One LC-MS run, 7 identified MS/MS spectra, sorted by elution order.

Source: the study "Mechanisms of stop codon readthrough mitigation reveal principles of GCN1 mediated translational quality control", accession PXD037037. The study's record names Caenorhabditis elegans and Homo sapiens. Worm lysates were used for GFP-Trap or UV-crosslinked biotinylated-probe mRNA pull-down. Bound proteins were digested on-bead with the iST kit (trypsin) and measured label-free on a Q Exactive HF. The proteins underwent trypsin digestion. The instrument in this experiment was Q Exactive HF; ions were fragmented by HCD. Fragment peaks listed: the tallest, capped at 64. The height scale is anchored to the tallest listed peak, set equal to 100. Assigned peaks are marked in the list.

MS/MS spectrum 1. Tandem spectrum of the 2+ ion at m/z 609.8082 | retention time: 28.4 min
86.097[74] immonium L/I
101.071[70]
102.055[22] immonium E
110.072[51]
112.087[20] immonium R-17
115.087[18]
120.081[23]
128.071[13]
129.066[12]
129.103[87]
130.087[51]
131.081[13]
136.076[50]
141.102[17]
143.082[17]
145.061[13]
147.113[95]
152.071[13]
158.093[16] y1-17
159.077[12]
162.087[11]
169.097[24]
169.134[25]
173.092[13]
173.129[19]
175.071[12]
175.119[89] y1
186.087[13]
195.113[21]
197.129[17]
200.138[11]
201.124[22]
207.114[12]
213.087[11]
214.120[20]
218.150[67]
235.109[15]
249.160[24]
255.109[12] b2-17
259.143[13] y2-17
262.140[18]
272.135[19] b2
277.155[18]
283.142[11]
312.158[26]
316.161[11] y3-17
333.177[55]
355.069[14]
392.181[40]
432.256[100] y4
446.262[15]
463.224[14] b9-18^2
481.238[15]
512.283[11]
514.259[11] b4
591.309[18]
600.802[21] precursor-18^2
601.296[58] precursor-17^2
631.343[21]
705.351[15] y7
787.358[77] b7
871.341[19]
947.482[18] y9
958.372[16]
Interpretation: RDIEGTDVGTR
Probability correct: 0.90
Elemental formula: C48H83N17O20; Theoretical neutral mass: 1217.6000 Da; Organism: Caenorhabditis elegans

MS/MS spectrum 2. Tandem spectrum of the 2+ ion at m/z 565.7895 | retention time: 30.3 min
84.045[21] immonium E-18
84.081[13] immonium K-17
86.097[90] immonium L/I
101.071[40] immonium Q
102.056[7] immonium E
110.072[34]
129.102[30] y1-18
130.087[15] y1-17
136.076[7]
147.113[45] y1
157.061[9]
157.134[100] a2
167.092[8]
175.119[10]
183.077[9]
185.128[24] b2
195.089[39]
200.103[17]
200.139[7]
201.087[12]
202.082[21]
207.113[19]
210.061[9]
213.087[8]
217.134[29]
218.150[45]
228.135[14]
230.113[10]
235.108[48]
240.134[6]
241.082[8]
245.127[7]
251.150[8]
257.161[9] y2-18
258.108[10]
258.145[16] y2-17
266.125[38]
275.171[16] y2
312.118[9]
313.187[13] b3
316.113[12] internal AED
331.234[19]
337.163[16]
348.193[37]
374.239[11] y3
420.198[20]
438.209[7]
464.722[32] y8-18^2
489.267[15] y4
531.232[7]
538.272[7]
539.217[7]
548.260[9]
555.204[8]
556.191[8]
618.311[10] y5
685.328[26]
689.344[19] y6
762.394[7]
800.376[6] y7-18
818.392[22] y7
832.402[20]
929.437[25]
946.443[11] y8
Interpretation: AIQEAEDVQK
Probability correct: 0.99
Elemental formula: C47H79N13O19; Theoretical neutral mass: 1129.5615 Da; Organism: Caenorhabditis elegans

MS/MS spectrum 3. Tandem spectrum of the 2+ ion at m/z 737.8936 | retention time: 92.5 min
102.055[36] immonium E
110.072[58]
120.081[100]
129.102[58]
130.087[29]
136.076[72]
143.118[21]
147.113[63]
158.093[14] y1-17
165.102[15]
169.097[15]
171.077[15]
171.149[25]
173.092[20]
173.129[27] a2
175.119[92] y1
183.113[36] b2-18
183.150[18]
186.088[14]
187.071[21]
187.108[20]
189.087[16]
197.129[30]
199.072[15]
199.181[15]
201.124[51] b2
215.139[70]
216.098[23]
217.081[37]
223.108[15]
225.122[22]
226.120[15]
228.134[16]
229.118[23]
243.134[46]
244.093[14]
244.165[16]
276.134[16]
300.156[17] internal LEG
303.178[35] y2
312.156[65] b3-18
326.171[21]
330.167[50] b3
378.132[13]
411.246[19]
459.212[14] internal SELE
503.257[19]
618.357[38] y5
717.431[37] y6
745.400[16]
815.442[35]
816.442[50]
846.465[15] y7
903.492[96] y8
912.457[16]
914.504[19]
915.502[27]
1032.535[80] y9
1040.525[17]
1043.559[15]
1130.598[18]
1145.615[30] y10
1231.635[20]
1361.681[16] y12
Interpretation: ISELEGEVTTLQR
Probability correct: 0.99
Elemental formula: C62H107N17O24; Theoretical neutral mass: 1473.7675 Da; Organism: Caenorhabditis elegans

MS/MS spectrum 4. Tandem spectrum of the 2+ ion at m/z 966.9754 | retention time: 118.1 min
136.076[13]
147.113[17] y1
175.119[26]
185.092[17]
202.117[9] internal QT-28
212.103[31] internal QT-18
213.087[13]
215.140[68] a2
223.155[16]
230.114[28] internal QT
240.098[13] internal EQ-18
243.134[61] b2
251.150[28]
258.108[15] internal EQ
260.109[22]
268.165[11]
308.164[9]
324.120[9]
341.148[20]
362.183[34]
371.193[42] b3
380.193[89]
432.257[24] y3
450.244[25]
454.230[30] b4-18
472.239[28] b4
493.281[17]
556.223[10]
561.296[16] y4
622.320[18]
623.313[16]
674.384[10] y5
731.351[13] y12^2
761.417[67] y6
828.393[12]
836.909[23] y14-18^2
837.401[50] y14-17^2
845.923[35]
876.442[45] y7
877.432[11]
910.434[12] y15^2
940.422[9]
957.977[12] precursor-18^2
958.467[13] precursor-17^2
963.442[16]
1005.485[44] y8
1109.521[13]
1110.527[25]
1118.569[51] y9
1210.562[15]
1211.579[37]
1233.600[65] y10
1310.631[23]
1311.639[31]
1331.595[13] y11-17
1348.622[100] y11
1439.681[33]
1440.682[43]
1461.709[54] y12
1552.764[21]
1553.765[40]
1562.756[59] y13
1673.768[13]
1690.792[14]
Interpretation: LEQTLDDLEDSLEREK
Probability correct: 0.99
Elemental formula: C80H133N21O34; Theoretical neutral mass: 1931.9324 Da; Organism: Caenorhabditis elegans

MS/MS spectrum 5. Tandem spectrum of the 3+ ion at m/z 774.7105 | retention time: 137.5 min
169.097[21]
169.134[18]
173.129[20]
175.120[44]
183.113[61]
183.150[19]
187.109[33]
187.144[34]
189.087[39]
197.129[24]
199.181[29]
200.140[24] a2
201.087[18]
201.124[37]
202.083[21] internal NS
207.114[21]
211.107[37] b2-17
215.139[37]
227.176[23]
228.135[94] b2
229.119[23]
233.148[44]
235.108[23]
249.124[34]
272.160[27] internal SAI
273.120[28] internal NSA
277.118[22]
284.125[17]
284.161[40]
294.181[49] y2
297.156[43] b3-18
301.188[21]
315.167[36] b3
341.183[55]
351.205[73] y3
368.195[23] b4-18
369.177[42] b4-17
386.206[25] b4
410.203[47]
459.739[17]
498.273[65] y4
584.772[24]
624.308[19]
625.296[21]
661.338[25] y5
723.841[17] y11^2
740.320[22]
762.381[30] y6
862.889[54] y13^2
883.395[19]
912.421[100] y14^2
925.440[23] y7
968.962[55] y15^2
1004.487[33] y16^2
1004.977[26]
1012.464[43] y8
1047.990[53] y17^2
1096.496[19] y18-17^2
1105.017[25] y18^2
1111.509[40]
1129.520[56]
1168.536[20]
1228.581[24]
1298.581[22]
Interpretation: LNSAIVYDRDYSYTYFGFK
Probability correct: 0.99
Elemental formula: C110H152N24O32; Theoretical neutral mass: 2321.1004 Da; Organism: Caenorhabditis elegans

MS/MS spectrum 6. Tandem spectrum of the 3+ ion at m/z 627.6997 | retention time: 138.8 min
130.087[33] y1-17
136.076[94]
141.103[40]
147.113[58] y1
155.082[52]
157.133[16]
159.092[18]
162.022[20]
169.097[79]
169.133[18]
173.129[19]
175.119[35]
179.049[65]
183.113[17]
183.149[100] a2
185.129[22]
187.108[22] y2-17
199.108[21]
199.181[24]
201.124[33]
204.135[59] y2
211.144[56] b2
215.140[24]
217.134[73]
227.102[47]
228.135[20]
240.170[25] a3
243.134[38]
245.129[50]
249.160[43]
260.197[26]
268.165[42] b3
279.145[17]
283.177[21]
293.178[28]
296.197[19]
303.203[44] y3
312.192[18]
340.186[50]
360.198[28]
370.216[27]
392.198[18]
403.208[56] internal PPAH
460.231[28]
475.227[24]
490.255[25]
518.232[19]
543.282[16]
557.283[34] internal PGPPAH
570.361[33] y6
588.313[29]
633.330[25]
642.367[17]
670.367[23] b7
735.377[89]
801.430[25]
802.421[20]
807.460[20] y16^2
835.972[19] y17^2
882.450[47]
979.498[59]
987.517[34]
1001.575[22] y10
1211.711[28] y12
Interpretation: LPGPPAHPIFGNLGPIVGK
Probability correct: 0.90
Elemental formula: C90H141N23O21; Theoretical neutral mass: 1880.0672 Da; Organism: Caenorhabditis elegans

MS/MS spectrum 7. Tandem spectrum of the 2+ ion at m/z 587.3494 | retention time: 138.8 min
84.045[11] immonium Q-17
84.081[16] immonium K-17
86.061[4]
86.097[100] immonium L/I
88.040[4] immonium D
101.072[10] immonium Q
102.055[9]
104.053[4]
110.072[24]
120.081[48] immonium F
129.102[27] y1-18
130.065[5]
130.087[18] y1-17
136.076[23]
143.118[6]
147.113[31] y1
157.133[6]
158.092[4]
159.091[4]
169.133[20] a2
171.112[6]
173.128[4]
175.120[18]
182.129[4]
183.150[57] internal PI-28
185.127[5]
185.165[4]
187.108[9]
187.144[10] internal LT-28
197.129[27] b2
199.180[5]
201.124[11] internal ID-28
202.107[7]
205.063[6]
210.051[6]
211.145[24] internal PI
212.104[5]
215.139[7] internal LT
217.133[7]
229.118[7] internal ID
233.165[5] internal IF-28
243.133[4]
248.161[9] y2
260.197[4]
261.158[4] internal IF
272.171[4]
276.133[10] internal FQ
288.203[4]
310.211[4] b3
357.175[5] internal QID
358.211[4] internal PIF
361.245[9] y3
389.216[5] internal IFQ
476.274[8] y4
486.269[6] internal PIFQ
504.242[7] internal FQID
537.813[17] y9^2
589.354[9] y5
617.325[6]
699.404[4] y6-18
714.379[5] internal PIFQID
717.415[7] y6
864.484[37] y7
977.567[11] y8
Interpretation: VPIFQIDLTK
Probability correct: 0.99
Elemental formula: C56H92N12O15; Theoretical neutral mass: 1172.6805 Da; Organism: Caenorhabditis elegans